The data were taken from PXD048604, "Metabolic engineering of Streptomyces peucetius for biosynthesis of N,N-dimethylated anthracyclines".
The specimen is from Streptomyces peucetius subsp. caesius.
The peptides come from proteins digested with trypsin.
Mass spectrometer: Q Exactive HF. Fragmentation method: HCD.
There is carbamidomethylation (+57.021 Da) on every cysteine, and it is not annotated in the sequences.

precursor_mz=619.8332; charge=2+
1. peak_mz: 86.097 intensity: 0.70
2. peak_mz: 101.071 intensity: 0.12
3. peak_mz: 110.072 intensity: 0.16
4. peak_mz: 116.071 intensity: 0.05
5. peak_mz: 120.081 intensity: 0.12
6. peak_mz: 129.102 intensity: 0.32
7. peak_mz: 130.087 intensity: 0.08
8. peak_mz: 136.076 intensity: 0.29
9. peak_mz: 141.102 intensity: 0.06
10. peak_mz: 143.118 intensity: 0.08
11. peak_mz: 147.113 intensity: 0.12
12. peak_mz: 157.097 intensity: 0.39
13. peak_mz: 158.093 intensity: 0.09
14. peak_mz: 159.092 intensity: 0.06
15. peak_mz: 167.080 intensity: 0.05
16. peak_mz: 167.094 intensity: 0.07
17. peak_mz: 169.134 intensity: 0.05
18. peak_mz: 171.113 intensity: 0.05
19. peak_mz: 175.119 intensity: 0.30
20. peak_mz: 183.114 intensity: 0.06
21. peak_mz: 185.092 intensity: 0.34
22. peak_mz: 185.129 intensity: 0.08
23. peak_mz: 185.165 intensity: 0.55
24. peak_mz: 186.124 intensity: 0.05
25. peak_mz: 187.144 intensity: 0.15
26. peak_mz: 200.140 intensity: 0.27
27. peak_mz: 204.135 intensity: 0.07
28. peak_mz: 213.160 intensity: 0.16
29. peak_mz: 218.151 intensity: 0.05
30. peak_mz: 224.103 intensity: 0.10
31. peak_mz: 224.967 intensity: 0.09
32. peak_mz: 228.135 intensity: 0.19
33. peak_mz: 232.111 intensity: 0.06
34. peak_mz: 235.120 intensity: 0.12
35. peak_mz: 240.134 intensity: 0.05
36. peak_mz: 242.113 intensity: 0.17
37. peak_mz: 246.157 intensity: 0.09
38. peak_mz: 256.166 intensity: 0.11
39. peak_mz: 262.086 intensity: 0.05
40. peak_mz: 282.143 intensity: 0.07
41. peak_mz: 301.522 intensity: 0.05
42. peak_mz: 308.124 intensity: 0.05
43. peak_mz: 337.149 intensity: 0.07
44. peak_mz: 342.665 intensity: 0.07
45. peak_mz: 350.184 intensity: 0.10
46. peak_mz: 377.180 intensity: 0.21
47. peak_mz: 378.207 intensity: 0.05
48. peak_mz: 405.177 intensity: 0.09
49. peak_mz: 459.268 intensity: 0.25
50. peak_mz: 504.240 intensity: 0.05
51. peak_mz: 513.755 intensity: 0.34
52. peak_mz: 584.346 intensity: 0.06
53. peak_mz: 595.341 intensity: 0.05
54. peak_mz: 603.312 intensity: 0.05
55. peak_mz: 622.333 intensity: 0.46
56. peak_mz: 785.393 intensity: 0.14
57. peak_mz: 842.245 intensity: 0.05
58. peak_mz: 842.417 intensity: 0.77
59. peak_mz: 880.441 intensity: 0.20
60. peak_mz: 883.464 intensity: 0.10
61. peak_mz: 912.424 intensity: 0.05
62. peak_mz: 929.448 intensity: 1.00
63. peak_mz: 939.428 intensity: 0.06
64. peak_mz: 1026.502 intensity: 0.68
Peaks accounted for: {"y1": 175.12, "y4": 459.27, "y5": 622.33, "y6": 785.39, "y7": 842.42, "y8": 929.45, "y9": 1026.50, "y9²⁺": 513.76, "b2": 213.16, "y1-NH3": 158.09, "y8-NH3": 912.42, "a2": 185.17, "internal-PS-CO": 157.10, "internal-PS-H2O": 167.08, "internal-PS": 185.09, "internal-NL-CO": 200.14, "internal-PSG-H2O": 224.10, "internal-NL": 228.14, "internal-PSG": 242.11, "internal-SGY": 308.12, "internal-PSGY": 405.18, "immonium L/I": 86.10, "immonium Y": 136.08}
Suggested sequence: IVPSGYYGNLR
Match probability: 99%
Other contenders: none close
Calculated mass: 1237.6455 Da; Mass error: +5.1 ppm; Bond coverage: 7 of 10; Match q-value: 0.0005; Observed mass: 1237.652 Da